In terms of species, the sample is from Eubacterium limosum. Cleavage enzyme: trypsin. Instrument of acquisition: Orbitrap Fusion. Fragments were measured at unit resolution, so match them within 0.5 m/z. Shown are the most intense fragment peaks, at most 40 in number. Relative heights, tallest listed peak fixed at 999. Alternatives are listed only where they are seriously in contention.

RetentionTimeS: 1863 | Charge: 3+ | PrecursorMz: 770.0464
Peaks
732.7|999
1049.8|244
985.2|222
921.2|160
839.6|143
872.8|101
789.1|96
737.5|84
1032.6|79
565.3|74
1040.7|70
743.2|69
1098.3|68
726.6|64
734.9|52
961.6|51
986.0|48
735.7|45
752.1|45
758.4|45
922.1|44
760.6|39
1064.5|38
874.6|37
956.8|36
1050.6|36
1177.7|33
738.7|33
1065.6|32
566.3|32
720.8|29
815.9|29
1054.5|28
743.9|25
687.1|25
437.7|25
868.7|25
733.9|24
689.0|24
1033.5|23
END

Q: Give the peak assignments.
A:
565.3 y5
737.5 y7
874.6 y8
961.6 y9
1032.6 y10
687.1 y13++
760.6 y14++
789.1 y15++
839.6 y16++
921.2 y17++
956.8 y18++
985.2 y19++
1049.8 y20++
1098.3 y21++
1064.5 b10
1177.7 b11
872.8 b17++
732.7 y21+++ or b7
1033.5 y10 isotope
1065.6 b10 isotope

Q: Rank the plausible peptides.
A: IPEGAYTGFQIVASHGDSPSFK
Confidence: 0.99
Competing matches: nothing close

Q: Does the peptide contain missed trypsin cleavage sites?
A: No, none.

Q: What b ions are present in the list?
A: b10, b11 and b17.